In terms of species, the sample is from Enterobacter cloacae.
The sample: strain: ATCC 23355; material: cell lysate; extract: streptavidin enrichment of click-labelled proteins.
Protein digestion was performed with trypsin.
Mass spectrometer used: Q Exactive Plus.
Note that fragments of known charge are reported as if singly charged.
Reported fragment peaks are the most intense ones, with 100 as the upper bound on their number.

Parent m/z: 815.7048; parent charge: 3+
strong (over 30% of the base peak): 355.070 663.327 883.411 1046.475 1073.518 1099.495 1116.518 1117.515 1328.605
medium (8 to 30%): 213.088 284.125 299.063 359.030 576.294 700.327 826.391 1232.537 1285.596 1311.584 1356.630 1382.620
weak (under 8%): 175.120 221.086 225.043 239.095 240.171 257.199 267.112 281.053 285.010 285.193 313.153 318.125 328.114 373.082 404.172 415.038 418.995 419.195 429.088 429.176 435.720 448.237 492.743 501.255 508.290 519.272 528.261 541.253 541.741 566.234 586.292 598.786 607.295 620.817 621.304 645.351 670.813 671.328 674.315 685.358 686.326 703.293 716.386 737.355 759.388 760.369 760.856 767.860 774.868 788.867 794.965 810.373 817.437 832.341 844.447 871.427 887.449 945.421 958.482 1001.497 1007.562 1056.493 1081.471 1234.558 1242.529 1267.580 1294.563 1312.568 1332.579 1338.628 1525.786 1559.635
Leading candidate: K(carb)LEHHAQNDPDAYGYSGALC(cam)R (35%); else (carb)-KLEHHAQNDPDAYGYSGALC(cam)R (20%)
The doubt is over which residue is modified.
Observed mass: 2444.093 Da
Ion assignments (first sequence):
m/z 175.12: y1
m/z 213.09: internal-DP
m/z 257.20: a2
m/z 267.11: internal-EH
m/z 284.13: internal-PDA
m/z 285.19: b2
m/z 318.13: y2-NH3
m/z 328.11: internal-DPD
m/z 404.17: internal-EHH
m/z 429.18: internal-AQND
m/z 435.72: b7-NH3²⁺
m/z 448.24: y3
m/z 492.74: b8-NH3²⁺
m/z 501.26: b8²⁺
m/z 519.27: y4
m/z 576.29: y5
m/z 598.79: b10-NH3²⁺
m/z 607.30: b10²⁺
m/z 663.33: y6
m/z 671.33: b5-NH3
m/z 700.33: b12²⁺
m/z 759.39: b6
m/z 810.37: b14²⁺
m/z 826.39: y7
m/z 883.41: y8
m/z 887.45: b7
m/z 1001.50: b8
m/z 1046.48: y9
m/z 1099.50: b9-NH3
m/z 1116.52: b9
m/z 1117.52: y10
m/z 1232.54: y11
m/z 1311.58: b11-NH3
m/z 1312.57: y12-NH3
m/z 1328.61: b11
m/z 1382.62: b12-NH3